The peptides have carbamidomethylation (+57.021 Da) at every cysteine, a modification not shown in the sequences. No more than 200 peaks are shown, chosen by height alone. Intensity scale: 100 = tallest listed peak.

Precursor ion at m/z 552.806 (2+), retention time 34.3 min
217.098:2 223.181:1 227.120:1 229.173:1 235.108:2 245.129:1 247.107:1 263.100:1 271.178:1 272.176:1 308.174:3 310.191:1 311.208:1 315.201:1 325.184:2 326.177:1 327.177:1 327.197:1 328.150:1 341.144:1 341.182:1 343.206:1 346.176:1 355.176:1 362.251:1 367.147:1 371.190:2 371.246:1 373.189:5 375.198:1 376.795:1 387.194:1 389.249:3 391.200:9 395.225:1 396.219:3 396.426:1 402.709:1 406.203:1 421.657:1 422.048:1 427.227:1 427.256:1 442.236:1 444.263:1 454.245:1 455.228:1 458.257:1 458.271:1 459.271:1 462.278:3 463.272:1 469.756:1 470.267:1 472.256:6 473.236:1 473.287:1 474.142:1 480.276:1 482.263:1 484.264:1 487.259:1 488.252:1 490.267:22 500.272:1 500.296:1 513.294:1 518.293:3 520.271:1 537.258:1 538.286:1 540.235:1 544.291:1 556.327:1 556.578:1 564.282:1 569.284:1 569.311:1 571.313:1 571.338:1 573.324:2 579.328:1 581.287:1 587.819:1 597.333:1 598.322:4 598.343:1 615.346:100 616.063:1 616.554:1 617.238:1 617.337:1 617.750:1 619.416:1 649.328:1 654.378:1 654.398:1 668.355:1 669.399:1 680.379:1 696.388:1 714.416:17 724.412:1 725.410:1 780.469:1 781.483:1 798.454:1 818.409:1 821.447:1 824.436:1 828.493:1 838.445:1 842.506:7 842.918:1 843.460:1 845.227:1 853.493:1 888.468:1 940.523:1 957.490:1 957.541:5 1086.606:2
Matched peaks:
| m/z | ion |
|---|---|
| 389.249 | y3 |
| 518.293 | y4 |
| 615.346 | y5 |
| 308.174 | y5^2+ |
| 714.416 | y6 |
| 842.506 | y7 |
| 957.541 | y8 |
| 263.100 | b2 |
| 391.200 | b3 |
| 490.267 | b4 |
| 271.178 | y2-17 |
| 371.246 | y3-18 |
| 597.333 | y5-18 |
| 598.322 | y5-17 |
| 940.523 | y8-17 |
| 470.267 | y8-18^2+ |
| 373.189 | b3-18 |
| 472.256 | b4-18 |
| 473.236 | b4-17 |
| 569.311 | b5-18 |
| 235.108 | a2 |
| 544.291 | precursor-17^2+ |
| 328.150 | internal PET |
Interpretation: FDKVPETLR
How sure: 0.99
PTMs: none | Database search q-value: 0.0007 | Protein match: DUF4139 domain-containing protein (CCNA_01090, A0A0H3C8L8) | Protein positions: 148-156 | Neutral mass: 1103.597 Da | Order not fixed by the main ion series: T7-R9

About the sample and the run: Sampled organism(s): Caulobacter vibrioides NA1000. Sample conditions: strain: NA1000; material: whole cells. Proteolysis was carried out with trypsin. MS/MS acquired on timsTOF Pro.